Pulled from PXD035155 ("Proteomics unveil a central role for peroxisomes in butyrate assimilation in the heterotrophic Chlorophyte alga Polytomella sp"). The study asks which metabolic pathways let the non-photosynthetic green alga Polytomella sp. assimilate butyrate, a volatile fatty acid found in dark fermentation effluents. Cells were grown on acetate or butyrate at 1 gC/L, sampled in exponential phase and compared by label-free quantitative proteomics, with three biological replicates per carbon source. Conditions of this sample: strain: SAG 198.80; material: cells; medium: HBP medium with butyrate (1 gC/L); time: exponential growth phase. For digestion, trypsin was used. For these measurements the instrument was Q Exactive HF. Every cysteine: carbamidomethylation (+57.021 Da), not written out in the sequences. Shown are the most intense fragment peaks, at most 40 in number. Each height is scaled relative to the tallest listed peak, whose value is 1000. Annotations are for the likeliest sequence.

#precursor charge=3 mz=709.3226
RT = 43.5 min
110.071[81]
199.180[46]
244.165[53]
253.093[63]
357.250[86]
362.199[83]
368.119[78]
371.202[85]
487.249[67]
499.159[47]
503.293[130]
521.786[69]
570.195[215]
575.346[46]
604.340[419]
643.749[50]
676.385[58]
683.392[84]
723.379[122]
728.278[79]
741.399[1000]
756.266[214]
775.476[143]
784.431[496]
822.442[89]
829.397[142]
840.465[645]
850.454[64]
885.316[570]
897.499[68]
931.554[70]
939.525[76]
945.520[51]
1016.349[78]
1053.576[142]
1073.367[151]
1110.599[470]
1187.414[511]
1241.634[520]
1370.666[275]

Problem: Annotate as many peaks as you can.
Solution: 503.293 [y4]; 604.340 [y5 +T]; 741.399 [y6 +H]; 371.202 [y6²⁺]; 840.465 [y7 +V]; 939.525 [y8 +V]; 1053.576 [y9 +N]; 1110.599 [y10 +G]; 1241.634 [y11 +M]; 1370.666 [y12 +E]; 253.093 [b2 +HD]; 368.119 [b3 +D]; 499.159 [b4 +M]; 570.195 [b5 +A]; 756.266 [b6 +W]; 885.316 [b7 +E]; 1016.349 [b8 +M]; 1073.367 [b9 +G]; 1187.414 [b10 +N]; 643.749 [b11²⁺ +V]; 723.379 [y6-H2O]; 362.199 [y6-H2O²⁺]; 728.278 [a6]; 110.071 [imm(H)]

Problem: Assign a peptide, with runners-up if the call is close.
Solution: HDDMAWEMGNVVHTLTNR
ID confidence: 0.99
Alternatives: none close

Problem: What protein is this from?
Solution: 1,4-alpha-glucan branching enzyme (PPAR00522_LOCUS14959, A0A7S0YKA0, Polytomella parva), residues 619 to 636.